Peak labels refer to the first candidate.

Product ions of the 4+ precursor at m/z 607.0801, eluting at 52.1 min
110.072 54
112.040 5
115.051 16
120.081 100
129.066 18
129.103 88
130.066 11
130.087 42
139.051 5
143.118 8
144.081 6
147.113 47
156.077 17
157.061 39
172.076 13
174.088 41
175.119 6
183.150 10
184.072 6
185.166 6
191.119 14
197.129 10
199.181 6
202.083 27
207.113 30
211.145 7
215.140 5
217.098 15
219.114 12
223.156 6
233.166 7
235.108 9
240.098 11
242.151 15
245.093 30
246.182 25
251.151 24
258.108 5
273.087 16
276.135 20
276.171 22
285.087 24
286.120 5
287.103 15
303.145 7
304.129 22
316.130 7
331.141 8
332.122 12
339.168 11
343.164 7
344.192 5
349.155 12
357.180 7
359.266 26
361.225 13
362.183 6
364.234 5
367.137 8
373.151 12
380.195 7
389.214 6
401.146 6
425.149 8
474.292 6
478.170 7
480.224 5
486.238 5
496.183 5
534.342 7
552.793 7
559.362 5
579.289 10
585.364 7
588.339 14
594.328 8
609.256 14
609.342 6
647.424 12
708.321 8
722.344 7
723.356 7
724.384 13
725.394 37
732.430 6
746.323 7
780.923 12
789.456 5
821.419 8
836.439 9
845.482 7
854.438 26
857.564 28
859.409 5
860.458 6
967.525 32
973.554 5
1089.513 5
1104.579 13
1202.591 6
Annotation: y1 +K at 147.11; y2 +V at 246.18; y3 +L at 359.27; y4 +D at 474.29; y5 +N at 588.34; y6 +H at 725.39; y7 +E at 854.44; y8 +L at 967.53; y9 +H at 1104.58; y9²⁺ at 552.79; y10²⁺ +L at 609.34; y12²⁺ +TE at 724.38; y13²⁺ +L at 780.92; b2 +NS at 202.08; b3 +F at 349.16; y1-H2O at 129.10; y1-NH3 at 130.09; b2-H2O at 184.07; b3-H2O at 331.14; b3-NH3 at 332.12; a2 at 174.09; int(AGL) at 242.15; int(FAG) at 276.14; int(NDL) at 343.16; int(ELH-H2O) at 362.18; int(LHL) at 364.23; int(HND) at 367.14; int(ELH) at 380.20; int(HNDL) at 480.22; int(EHND) at 496.18; Imm-H at 110.07; Imm-F at 120.08
Candidate peptides:
#1 NSFAGLFKLTELHLEHNDLVK (prob. 0.99)
Modifications: none | Calculated mass: 2424.2801 Da | Backbone bonds with an ion: 14 of 20 | From protein: Leucine-rich repeat transmembrane neuronal protein 1 (LRRTM1, Q86UE6) | Measured neutral mass: 2424.291 Da

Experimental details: The sample was taken from Homo sapiens. Enzymatic digestion was performed using trypsin. The experiment used HCD for fragmentation.